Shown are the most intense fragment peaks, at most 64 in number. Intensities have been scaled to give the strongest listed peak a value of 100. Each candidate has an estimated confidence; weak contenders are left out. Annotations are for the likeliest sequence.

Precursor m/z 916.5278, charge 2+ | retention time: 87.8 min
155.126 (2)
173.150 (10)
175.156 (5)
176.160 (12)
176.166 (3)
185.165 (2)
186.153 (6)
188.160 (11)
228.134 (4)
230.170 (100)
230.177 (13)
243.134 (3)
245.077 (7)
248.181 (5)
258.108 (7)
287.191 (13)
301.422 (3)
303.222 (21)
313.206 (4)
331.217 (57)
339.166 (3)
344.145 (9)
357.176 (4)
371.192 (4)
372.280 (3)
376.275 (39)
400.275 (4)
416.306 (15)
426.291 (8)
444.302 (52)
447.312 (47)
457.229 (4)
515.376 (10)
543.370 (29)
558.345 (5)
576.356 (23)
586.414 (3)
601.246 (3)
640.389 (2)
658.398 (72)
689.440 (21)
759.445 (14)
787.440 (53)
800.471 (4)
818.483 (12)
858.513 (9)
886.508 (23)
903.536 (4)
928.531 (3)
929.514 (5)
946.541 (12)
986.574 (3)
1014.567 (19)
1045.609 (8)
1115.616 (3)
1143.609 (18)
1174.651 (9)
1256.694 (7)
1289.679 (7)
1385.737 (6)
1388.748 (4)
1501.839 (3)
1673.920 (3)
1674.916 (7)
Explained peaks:
y1 +K[+229.1629]: 376.275
y2 +A: 447.312
y3 +E: 576.356
y4 +L: 689.440
y5 +E: 818.483
y6 +Q: 946.541
y7 +V: 1045.609
y8 +E: 1174.651
y9 +D: 1289.679
y10 +V: 1388.748
y11 +L: 1501.839
b1 +[+229.1629]-T: 331.217
b2 +L: 444.302
b3 +V: 543.370
b4 +D: 658.398
b5 +E: 787.440
b6 +V: 886.508
b7 +Q: 1014.567
b8 +E: 1143.609
b9 +L: 1256.694
b10 +E: 1385.737
y3-H2O: 558.345
y5-H2O: 800.471
y6-H2O: 928.531
y6-NH3: 929.514
b2-H2O: 426.291
b4-H2O: 640.389
a1: 303.222
a2: 416.306
a3: 515.376
a5: 759.445
a6: 858.513
a7: 986.574
a8: 1115.616
int. VQ: 228.134
int. EL: 243.134
int. DE: 245.077
int. QE: 258.108
int. EVQ-H2O: 339.166
int. VDE: 344.145
int. EVQ: 357.176
int. QEL: 371.192
int. LVDE: 457.229
whole tag: 230.170
Peptide call: [+229.1629]-TLVDEVQELEAK[+229.1629] (99%)
Modified residues: a TMT 6/10/11-plex tag on the N-terminus and a TMT 6/10/11-plex tag on K12; Elemental formula: C75[13C]8H140N16[15N]2O27; Error: +3.6 ppm; Explained intensity: 87%; Bond coverage: 11 of 11; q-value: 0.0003; Taxon: Mus musculus; Residues the ladder does not order: none

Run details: Source species: Mus musculus. Protease used: trypsin. Acquisition details: instrument Q Exactive HF, fragmentation HCD.